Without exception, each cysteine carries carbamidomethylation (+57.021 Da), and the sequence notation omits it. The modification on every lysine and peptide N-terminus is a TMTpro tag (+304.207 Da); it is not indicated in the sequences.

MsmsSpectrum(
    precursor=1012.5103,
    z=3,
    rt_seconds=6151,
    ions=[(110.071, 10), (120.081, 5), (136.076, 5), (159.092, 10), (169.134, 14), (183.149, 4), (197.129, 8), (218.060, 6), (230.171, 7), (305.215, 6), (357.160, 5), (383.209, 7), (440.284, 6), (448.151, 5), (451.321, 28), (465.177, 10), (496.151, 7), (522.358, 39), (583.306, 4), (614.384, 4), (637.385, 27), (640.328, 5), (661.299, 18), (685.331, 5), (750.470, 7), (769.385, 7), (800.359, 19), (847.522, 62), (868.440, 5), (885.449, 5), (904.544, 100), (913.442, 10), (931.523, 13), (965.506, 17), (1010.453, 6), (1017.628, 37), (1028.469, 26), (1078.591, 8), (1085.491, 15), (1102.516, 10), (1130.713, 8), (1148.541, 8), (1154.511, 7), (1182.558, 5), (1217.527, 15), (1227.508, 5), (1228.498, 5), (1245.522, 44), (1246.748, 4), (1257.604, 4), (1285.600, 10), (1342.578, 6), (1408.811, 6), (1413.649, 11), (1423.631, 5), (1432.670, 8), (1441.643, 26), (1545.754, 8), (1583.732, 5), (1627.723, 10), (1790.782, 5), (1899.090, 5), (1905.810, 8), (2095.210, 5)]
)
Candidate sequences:
#1 CGYDLDGCPVWYDIIGPLDAK (99%)
Chemical formula: C125[13C]14H209N27[15N]4O40S2
Monoisotopic mass: 3034.5066 Da
Share of listed intensity explained: 76%
Cleavages seen: 18 of 20
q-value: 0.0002
Taxon: Rattus norvegicus
Measured neutral mass: 3034.509 Da
What each peak is: 451.321 = y1 | 522.358 = y2 | 637.385 = y3 | 750.470 = y4 | 847.522 = y5 | 904.544 = y6 | 1017.628 = y7 | 1130.713 = y8 | 1408.811 = y10 | 685.331 = b3 | 800.359 = b4 | 913.442 = b5 | 1028.469 = b6 | 1085.491 = b7 | 1245.522 = b8 | 1342.578 = b9 | 1441.643 = b10 | 1627.723 = b11 | 1790.782 = b12 | 1905.810 = b13 | 1010.453 = b6-H2O | 1227.508 = b8-H2O | 1423.631 = b10-H2O | 885.449 = a5 | 1217.527 = a8 | 1413.649 = a10 | 169.134 = PV-CO internal | 197.129 = PV internal | 218.060 = GC internal | 357.160 = CPV internal | 383.209 = PVW internal | 465.177 = WYD internal | 661.299 = PVWYD internal | 136.076 = imm(Y) | 159.092 = imm(W) | 305.215 = cleaved tag

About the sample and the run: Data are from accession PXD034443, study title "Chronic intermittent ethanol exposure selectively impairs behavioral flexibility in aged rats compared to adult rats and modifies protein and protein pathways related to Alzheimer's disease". The sample derives from Rattus norvegicus. The sample: material: hippocampus; time: young adult (8 weeks old at start); tmt mix: ethanol gavage and water gavage rats; fraction: 3. Peptides were generated by digestion with trypsin. The spectra were recorded on Q Exactive HF.